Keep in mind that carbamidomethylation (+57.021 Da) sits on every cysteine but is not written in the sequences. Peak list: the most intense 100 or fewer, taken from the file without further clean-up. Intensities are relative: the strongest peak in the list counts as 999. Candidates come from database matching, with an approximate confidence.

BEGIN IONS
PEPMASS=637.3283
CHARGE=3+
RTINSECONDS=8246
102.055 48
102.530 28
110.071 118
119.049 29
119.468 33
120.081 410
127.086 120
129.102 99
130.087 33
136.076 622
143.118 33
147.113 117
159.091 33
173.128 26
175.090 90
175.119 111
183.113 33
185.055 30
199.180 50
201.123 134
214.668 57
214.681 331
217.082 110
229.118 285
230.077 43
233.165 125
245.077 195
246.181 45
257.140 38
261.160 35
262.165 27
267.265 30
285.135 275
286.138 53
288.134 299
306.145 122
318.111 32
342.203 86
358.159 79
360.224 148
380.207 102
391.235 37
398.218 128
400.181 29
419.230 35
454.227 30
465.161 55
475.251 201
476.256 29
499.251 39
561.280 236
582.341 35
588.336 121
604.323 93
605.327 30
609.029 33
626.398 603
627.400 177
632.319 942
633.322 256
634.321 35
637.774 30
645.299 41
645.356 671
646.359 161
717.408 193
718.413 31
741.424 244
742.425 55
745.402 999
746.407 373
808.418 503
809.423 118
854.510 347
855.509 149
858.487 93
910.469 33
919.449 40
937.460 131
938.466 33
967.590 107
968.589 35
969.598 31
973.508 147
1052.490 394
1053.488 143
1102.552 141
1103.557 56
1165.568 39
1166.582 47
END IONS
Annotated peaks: 745.402 = b6 | 632.319 = b5 | 645.356 = y6 | 136.076 = Imm-Y | 808.418 = y7 | 120.081 = Imm-F | 1052.490 = y9 | 746.407 = b6 iso1 | 229.118 = int(ID) | 285.135 = b2 | 633.322 = b5 iso1 | 561.280 = b4 | 475.251 = y4 | 245.077 = int(DE) | 717.408 = a6 | 646.359 = y6 iso1 | 360.224 = y3 | 973.508 = b8 | 1053.488 = y9 iso1 | 1102.552 = b9 | 201.123 = int(ID-CO) | 937.460 = y8 | 398.218 = b3 | 233.165 = int(FL-CO) | 588.336 = y5 | 809.423 = y7 iso1 | 110.071 = Imm-H | 147.113 = y1 | 217.082 = int(DE-CO) | 380.207 = b3-H2O | 129.102 = y1-H2O | 604.323 = a5 | 858.487 = b7 | 342.203 = int(IID) | 358.159 = int(IDE) | 1103.557 = b9 iso1 | 465.161 = int(DEYG) | 286.138 = int(GLD) | 102.055 = Imm-E | 246.181 = y2 | 230.077 = int(DN) | 919.449 = y8-H2O | 1165.568 = y10 | 257.140 = a2 | 634.321 = b5 iso2 | 261.160 = int(FL) | 130.087 = y1-NH3 | 938.466 = y8 iso1 | 718.413 = a6 iso1 | 605.327 = a5 iso1 | 476.256 = y4 iso1 | 400.181 = int(GLDN)
Top hit: HFLYAIIDEYGLDNVK
Posterior probability: 99%
Modified residues: none; Molecular formula: C90H132N20O26; Precursor error: +0.5 ppm; Explained intensity: 73%; Backbone bonds with an ion: 14 of 15; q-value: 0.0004; Precursor neutral mass: 1908.963 Da

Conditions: Experimental condition: organism: microbial mat metagenome (Epsilon- and Gammaproteobacteria); material: filamentous microbial biofilm; setting: shallow-water marine gas vent, about 3 m depth; extract: total protein, Laemmli buffer and urea, in-gel trypsin digest; method: label-free nanoLC-MS/MS, C18, Q Exactive HF, data-dependent acquisition. Proteolysis: trypsin.